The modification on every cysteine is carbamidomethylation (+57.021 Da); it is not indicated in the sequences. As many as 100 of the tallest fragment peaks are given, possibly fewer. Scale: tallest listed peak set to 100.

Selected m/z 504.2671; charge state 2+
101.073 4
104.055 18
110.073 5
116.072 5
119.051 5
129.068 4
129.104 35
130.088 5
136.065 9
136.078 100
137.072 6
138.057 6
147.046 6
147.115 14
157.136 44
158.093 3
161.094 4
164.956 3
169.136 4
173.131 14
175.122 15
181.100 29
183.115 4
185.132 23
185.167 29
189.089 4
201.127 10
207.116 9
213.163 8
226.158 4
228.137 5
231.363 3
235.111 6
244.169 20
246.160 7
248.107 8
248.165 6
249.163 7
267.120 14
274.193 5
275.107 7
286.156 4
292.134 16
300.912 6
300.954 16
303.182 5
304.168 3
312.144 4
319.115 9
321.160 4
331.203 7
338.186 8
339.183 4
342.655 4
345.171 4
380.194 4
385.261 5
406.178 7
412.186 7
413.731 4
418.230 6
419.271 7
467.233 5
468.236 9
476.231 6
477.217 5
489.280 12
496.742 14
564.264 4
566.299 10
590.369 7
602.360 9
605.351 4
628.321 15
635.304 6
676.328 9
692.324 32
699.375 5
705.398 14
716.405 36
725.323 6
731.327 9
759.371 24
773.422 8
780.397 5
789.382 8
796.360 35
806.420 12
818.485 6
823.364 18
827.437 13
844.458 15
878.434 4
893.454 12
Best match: YQNLASSPK (almost certain, 99%)
Mods: none
Calculated mass: 1006.5084 Da
Error: +11.2 ppm
Intensity explained: 29%
Cleavages seen: 6 of 8
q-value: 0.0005
Protein match: DUF2508 domain-containing protein (BTBSAS_60040, A0A1D2KGL4)
Residues: 65-73
Taxon: Brochothrix thermosphacta
Assigned peaks:
  147.115 y1
  244.169 y2
  331.203 y3
  602.360 y6
  716.405 y7
  844.458 y8
  292.134 b2
  406.178 b3
  129.104 y1-H2O
  130.088 y1-NH3
  226.158 y2-H2O
  699.375 y7-NH3
  827.437 y8-NH3
  413.731 y8-H2O++
  275.107 b2-NH3
  101.073 immonium Q
  136.078 immonium Y

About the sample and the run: Sample details: material: bacterial cells; medium: meat simulation medium; time: exponential growth phase. Proteins were subjected to digestion with trypsin. The fragmentation method was HCD, and the measurements were made on Q Exactive HF-X.